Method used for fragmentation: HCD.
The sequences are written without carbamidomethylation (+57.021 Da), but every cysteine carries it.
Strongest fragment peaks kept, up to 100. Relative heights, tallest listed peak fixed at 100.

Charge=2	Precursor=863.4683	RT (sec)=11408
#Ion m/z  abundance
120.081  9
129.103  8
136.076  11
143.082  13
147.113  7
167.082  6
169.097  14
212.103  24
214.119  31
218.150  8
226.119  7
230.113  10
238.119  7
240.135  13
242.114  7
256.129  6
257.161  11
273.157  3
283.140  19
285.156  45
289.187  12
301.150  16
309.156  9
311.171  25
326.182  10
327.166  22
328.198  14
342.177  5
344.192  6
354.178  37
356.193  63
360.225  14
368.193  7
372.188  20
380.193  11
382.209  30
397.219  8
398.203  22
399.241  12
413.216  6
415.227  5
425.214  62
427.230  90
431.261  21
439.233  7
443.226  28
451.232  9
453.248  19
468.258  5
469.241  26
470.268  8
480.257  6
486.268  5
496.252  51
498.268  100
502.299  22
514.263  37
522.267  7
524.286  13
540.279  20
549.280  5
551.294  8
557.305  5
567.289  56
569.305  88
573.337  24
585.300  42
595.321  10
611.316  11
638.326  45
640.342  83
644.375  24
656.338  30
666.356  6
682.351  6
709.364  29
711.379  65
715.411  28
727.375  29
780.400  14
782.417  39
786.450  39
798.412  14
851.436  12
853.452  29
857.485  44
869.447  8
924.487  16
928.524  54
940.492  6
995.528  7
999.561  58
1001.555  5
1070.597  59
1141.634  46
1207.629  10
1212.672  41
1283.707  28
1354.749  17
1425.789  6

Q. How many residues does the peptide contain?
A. Length: 21 residues.

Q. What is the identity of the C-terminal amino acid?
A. Residue: lysine (K).

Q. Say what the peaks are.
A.
y1 +K: 147.113
y2 +A: 218.150
y5 +ARQ: 573.337
y6 +A: 644.375
y7 +A: 715.411
y8 +A: 786.450
y9 +A: 857.485
y10 +A: 928.524
y11 +A: 999.561
y12 +A: 1070.597
y13 +A: 1141.634
y14 +A: 1212.672
y15 +A: 1283.707
y16 +A: 1354.749
y17 +A: 1425.789
b3 +GGV: 214.119
b4 +S: 301.150
b5 +A: 372.188
b6 +A: 443.226
b7 +A: 514.263
b8 +A: 585.300
b9 +A: 656.338
b10 +A: 727.375
b11 +A: 798.412
b12 +A: 869.447
b13 +A: 940.492
y1-18: 129.103
y3-18: 328.198
b4-18: 283.140
b5-18: 354.178
b6-18: 425.214
b7-18: 496.252
b8-18: 567.289
b9-18: 638.326
b10-18: 709.364
b11-18: 780.400
b12-18: 851.436
b18-17^2+: 682.351
a4: 273.157
a5: 344.192
a6: 415.227
a7: 486.268
a8: 557.305
AA internal: 143.082
SAA-18 internal: 212.103
SAA internal: 230.113
AAAA internal: 285.156

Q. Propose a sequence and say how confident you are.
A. GGVSAAAAAAAAAAAAARQAK (near certain)

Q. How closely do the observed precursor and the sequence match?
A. From the calculated m/z, 863.4714, an error of -3.6 ppm follows.

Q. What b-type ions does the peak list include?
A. b3, b4, b5, b6, b7, b8, b9, b10, b11, b12 and b13.

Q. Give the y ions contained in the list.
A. y1, y2, y5, y6, y7, y8, y9, y10, y11, y12, y13, y14, y15, y16 and y17.

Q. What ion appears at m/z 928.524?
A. It is y10 at m/z 928.524: the last 10 residues (AAAAAARQAK), charge 1+.